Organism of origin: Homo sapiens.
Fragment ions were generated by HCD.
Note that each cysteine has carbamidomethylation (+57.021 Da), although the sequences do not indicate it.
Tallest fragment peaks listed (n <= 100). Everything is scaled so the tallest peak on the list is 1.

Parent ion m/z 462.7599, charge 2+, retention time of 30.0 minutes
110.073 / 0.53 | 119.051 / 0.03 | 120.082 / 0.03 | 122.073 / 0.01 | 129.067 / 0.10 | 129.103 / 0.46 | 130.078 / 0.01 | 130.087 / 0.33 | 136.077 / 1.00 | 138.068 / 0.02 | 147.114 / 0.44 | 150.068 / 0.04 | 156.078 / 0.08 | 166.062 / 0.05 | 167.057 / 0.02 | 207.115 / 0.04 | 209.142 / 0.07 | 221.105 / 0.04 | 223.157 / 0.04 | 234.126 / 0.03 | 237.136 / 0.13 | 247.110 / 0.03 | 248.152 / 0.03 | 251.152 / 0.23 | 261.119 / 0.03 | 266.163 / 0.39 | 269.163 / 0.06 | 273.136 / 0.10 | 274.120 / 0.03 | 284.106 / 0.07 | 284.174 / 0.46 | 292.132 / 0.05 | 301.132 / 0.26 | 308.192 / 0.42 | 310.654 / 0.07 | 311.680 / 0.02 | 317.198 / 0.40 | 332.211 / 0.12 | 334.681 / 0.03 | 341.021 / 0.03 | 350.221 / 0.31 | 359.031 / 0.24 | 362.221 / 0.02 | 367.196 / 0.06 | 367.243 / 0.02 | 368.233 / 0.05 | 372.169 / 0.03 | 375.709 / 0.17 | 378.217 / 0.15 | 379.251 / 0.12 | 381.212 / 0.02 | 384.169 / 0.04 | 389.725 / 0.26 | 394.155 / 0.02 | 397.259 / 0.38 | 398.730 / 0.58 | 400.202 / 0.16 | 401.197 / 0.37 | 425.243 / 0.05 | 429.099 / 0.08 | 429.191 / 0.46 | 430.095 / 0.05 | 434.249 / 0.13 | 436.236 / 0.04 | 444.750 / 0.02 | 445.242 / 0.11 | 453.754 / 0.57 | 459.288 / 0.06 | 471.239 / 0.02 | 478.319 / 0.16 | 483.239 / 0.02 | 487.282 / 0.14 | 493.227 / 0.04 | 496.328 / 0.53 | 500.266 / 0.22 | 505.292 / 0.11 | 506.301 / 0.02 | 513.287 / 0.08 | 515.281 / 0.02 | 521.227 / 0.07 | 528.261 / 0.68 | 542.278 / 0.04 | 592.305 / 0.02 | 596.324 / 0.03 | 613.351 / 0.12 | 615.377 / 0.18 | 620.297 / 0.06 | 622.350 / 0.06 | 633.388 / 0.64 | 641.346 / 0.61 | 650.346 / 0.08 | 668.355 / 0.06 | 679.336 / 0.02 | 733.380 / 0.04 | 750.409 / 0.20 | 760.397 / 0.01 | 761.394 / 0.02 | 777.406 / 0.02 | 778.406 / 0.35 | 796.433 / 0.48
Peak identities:
147.114	y1 +K
284.174	y2 +H
397.259	y3 +L
496.328	y4 +V
633.388	y5 +H
317.198	y5^2
398.730	y6^2 +Y
434.249	y7^2 +A
129.067	b2 +GA
292.132	b3 +Y
429.191	b4 +H
528.261	b5 +V
641.346	b6 +L
778.406	b7 +H
129.103	y1-H2O
130.087	y1-NH3
266.163	y2-H2O
379.251	y3-H2O
478.319	y4-H2O
274.120	b3-H2O
760.397	b7-H2O
401.197	a4
500.266	a5
613.351	a6
750.409	a7
453.754	precursor-H2O^2
209.142	internal-HV-CO
223.157	internal-LH-CO
237.136	internal-HV
251.152	internal-LH
273.136	internal-YH-CO
301.132	internal-YH
350.221	internal-HVL
372.169	internal-AYH
400.202	internal-YHV
471.239	internal-AYHV
487.282	internal-HVLH
513.287	internal-YHVL
110.073	imm(H)
136.077	imm(Y)
Ranking:
1. GAYHVLHK (0.99)
Mods: none | Monoisotopic mass: 923.4977 Da | Cleavages seen: 7 of 7 | Neutral mass: 923.505 Da | Order not shown by the fragments: none